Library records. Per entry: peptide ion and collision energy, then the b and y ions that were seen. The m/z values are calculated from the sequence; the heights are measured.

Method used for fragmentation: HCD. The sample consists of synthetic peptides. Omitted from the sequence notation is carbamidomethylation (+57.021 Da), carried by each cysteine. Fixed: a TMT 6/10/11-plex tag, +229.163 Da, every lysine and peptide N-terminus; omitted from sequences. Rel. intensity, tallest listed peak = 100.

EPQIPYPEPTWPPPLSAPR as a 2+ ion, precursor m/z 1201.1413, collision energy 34
175.119 : 4% = y1
272.172 : 6% = y2
343.209 : 4% = y3
359.213 : 79% = b1
456.266 : 6% = b2
584.324 : 64% = b3
609.835 : 4% = y11^2
697.408 : 100% = b4
722.883 : 4% = y13^2
737.430 : 13% = y7
794.461 : 4% = b5
834.483 : 66% = y8
852.941 : 6% = y15^2
909.483 : 4% = y16^2
957.524 : 23% = b6
1020.562 : 9% = y9
1022.039 : 11% = y18^2
1183.620 : 13% = b8
1218.663 : 36% = y11
1347.706 : 4% = y12
1444.758 : 32% = y13
1567.799 : 9% = b11
1607.822 : 4% = y14
1704.874 : 60% = y15

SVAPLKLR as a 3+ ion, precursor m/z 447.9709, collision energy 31
175.119 : 54% = y1
288.203 : 4% = y2
317.202 : 8% = b1
323.234 : 2% = y3^2
416.271 : 21% = b2
428.303 : 12% = y5^2
463.821 : 11% = y6^2
487.308 : 55% = b3
513.355 : 15% = y7^2
527.855 : 100% = b6^2
584.397 : 60% = b7^2
645.461 : 2% = y3
697.445 : 4% = b5
855.598 : 11% = y5
926.635 : 4% = y6

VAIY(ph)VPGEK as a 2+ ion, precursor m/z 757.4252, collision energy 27
329.239 : 100% = b1
376.276 : 50% = y1
400.276 : 61% = b2
505.318 : 10% = y2
513.360 : 37% = b3
562.340 : 5% = y3
659.393 : 85% = y4
756.389 : 30% = b4
855.458 : 55% = b5
1001.491 : 27% = y6
1009.532 : 4% = b7
1114.575 : 31% = y7
1138.575 : 19% = b8
1185.612 : 51% = y8

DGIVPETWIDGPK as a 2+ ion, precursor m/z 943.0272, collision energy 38
345.197 : 23% = b1
376.276 : 25% = y1
402.219 : 54% = b2
473.328 : 22% = y2
515.303 : 100% = b3
530.350 : 97% = y3
614.371 : 53% = b4
645.377 : 16% = y4
758.461 : 6% = y5
840.466 : 5% = b6
941.514 : 4% = b7
944.540 : 3% = y6
1045.588 : 2% = y7
1127.593 : 2% = b8
1271.683 : 8% = y9
1355.704 : 3% = b10
1370.752 : 1% = y10

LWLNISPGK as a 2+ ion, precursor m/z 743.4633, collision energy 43
343.254 : 100% = b1
376.276 : 25% = y1
433.297 : 12% = y2
529.334 : 56% = b2
530.350 : 78% = y3
617.382 : 36% = y4
642.418 : 28% = b3
730.466 : 7% = y5
756.461 : 42% = b4
844.509 : 6% = y6
869.545 : 7% = b5
956.577 : 4% = b6
957.593 : 4% = y7
1143.672 : 1% = y8